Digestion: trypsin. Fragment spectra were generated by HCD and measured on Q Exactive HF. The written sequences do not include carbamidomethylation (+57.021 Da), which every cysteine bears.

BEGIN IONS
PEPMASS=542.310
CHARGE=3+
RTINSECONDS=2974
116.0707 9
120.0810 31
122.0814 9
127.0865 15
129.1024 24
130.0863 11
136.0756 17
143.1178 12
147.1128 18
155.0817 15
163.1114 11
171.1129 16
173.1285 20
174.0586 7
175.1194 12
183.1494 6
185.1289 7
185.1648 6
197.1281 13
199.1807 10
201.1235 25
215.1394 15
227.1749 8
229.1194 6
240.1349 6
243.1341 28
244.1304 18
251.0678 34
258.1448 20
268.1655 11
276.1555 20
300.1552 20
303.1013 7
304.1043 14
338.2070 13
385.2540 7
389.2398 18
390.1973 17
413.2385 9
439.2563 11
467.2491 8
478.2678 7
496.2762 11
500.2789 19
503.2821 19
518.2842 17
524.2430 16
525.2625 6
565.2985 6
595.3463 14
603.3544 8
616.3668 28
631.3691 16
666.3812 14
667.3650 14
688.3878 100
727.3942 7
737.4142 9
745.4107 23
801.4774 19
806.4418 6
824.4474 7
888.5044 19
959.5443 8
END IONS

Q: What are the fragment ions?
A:
147.1128	y1 +K
276.1555	y2 +E
389.2398	y3 +I
518.2842	y4 +E
631.3691	y5 +L
688.3878	y6 +G
801.4774	y7 +L
888.5044	y8 +S
959.5443	y9 +A
155.0817	b2 +GP
268.1655	b3 +L
496.2762	b5 +LD
595.3463	b6 +V
666.3812	b7 +A
737.4142	b8 +A
824.4474	b9 +S
129.1024	y1-18
130.0863	y1-17
258.1448	y2-18
478.2678	b5-18
806.4418	b9-18
127.0865	a2
143.1178	internal VA-28
171.1129	internal VA
173.1285	internal SL-28
199.1807	internal LL-28
201.1235	internal SL
215.1394	internal LE-28
227.1749	internal LL
229.1194	internal LD
243.1341	internal LE
300.1552	internal GLE
413.2385	internal LGLE
439.2563	internal PLLD

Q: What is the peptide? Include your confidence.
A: GPLLDVAASLGLEIEK (confident)

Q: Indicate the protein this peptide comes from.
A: Twinfilin (PMEA_00027848, A0AAU9XQY0, Pocillopora meandrina), residues 278 to 293.

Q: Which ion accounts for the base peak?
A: The peak at m/z 688.3878 is assigned to y6, which represents the last 6 residues (GLEIEK), charge 1+.